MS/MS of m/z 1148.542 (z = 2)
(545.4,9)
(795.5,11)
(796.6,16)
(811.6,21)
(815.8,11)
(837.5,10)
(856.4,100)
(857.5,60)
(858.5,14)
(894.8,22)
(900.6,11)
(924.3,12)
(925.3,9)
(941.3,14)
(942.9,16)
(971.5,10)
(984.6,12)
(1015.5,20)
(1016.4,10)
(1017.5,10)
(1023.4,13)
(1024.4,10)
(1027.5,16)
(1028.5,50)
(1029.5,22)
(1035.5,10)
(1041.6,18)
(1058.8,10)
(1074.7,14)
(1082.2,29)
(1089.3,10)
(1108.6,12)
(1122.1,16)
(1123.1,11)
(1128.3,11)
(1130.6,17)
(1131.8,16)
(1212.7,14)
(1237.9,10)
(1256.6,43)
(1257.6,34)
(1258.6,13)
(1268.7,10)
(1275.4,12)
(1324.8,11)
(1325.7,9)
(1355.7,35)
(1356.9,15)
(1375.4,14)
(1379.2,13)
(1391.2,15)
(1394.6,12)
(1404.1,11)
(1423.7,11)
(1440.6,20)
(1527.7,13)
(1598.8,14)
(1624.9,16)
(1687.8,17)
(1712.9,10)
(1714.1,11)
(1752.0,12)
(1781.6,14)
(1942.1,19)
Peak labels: 856.4 [y7], 857.5 [y7 isotope], 1028.5 [y9], 1256.6 [y11], 1355.7 [y12], 1257.6 [y11 isotope], 1029.5 [y9 isotope], 1440.6 [b13], 941.3 [b8], 1714.1 [y15 isotope], 1423.7 [b13-NH3], 971.5 [y8], 1268.7 [b11], 1712.9 [y15]
Match: QQVEVDELVDLGDPYSGYNR (0.90)
Formula: C99H150N26O37 | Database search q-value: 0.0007 | Precursor neutral mass: 2295.069 Da

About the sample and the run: The study covers Bathymodiolus thermophilus and Bathymodiolus azoricus. Conditions of this sample: material: gill tissue. The protease used was trypsin. MS2 resolution: low (0.5 m/z tolerance).